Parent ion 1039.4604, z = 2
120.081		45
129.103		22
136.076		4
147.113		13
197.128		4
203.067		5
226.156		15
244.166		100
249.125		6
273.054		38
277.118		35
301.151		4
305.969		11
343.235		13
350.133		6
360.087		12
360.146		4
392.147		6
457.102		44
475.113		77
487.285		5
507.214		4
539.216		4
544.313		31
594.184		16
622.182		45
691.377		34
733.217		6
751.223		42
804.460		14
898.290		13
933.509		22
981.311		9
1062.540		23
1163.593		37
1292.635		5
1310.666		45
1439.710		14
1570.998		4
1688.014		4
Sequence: C(cam)ESDFEFTEEIFGGSVPK (almost certain, 99%)
Chemical formula: C92H132N20O33S
Monoisotopic mass: 2076.8986 Da
Matched intensity: 60%
Source protein: Elongation factor G (EF-G) (fusA1, Q18CA6)
Location: 466-483
Protein's organism: Clostridioides difficile
Neutral mass: 2076.906 Da
Order taken from the database: C1-F5, G14-S15
What each peak is: 147.113 -> y1 | 244.166 -> y2 | 343.235 -> y3 | 487.285 -> y5 | 544.313 -> y6 | 691.377 -> y7 | 804.460 -> y8 | 933.509 -> y9 | 1062.540 -> y10 | 1163.593 -> y11 | 1310.666 -> y12 | 1439.710 -> y13 | 129.103 -> y1-H2O | 226.156 -> y2-H2O | 197.128 -> VP internal | 203.067 -> SD internal | 249.125 -> FT internal | 277.118 -> FE internal | 301.151 -> GGSV internal | 350.133 -> SDF internal | 392.147 -> DFE internal | 539.216 -> DFEF internal | 120.081 -> F immonium

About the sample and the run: Sample origin: Clostridioides difficile 630. Conditions of this sample: strain: 630; material: spores; extract: total spore proteins, urea 8 M. The sample was digested using trypsin. Tandem mass spectra were obtained on Q Exactive HF by means of HCD fragmentation.